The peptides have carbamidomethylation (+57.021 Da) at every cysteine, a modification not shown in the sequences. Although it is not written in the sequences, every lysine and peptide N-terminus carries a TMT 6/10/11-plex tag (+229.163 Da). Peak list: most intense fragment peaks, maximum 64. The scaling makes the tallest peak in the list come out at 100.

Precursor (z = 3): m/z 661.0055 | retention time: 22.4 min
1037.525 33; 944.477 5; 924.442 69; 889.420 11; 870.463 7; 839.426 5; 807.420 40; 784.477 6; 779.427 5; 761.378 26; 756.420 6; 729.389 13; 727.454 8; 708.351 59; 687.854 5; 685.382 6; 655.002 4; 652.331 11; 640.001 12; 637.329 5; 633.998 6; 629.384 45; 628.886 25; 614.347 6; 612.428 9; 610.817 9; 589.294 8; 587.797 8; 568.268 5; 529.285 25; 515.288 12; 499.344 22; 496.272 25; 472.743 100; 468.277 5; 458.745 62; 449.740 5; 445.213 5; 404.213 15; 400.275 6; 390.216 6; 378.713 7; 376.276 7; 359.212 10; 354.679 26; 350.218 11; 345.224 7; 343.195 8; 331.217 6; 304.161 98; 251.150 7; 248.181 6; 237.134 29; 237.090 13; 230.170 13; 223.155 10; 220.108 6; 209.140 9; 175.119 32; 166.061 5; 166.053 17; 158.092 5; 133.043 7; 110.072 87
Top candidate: EHPDVHIYTAAVDER 99%
Precursor mass error: +2.2 ppm | Intensity explained: 69% | Cleavages seen: 10 of 14 | Species: Oceanidesulfovibrio marinus | Precursor neutral mass: 1979.995 Da | Order not shown by the fragments: P3-D4, T9-A10, A11-D13
Annotated peaks: b6^2 (472.743), y2 (304.161), Imm-H (110.072), y8 (924.442), b4 (708.351), b5 (807.420), y9 (1037.525), y1 (175.119), int(VH) (237.134), y7 (761.378), b4^2 (354.679), b7^2 (529.285), b2 (496.272), b5^2 (404.213), intact tag (230.170), b9-H2O^2 (652.331), int(VHI) (350.218), int(HI-CO) (223.155), b1 (359.212), b8^2 (610.817), int(VH-CO) (209.140), y10^2 (587.797), y5 (589.294), int(TAAV) (343.195), int(HI) (251.150), a1 (331.217), a5 (779.427), b10-H2O^2 (687.854), y11^2 (637.329), b13^2 (839.426), y1-NH3 (158.092), b6 (944.477), a2 (468.277), parent-H2O^3 (655.002)

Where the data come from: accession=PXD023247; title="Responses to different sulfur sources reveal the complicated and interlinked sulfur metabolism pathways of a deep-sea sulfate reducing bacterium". Organism: Oceanidesulfovibrio marinus. Experimental condition: run type: fraction series; strain: CS1; material: cells. The proteins were cleaved with trypsin. Setup: Q Exactive Plus, HCD.